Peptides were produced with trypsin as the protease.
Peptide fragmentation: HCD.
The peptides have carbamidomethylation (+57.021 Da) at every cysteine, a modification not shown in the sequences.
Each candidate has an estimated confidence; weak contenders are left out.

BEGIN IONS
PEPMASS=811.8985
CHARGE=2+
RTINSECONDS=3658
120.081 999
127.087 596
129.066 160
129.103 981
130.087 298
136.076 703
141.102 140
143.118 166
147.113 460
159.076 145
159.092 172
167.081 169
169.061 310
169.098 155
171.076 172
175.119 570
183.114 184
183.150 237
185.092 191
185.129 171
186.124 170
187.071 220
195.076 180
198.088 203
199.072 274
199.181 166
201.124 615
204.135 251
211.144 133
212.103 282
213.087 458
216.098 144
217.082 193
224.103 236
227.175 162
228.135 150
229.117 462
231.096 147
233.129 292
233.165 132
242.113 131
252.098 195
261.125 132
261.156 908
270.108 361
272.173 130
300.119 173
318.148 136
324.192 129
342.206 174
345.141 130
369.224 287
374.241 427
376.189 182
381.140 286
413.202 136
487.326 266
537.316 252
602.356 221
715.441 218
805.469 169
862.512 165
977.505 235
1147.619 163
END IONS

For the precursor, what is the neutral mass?
1621.782 Da, calculated as (m/z − 1.00728) × 2.

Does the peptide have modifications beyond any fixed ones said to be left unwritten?
Modifications to report: none.

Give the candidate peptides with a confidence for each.
EGTESEQFLDLLGGK - near certain, 99%

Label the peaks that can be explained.
Imm-F	120.081
y1-H2O	129.103
y1-NH3	130.087
y1	147.113
a2	159.076
b2-H2O	169.061
y2-H2O	186.124
b2	187.071
y2	204.135
int(LGG)	228.135
y3	261.156
b3-H2O	270.108
int(LDL)	342.206
int(SEQ)	345.141
y4	374.241
int(FLD)	376.189
y5	487.326
y6	602.356
y7	715.441
y8	862.512

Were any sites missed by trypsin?
Missed sites: 0.

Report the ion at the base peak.
Peak at m/z 120.081, assigned Imm-F: the immonium ion of phenylalanine.

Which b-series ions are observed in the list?
b2.

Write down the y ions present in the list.
y1, y2, y3, y4, y5, y6, y7 and y8.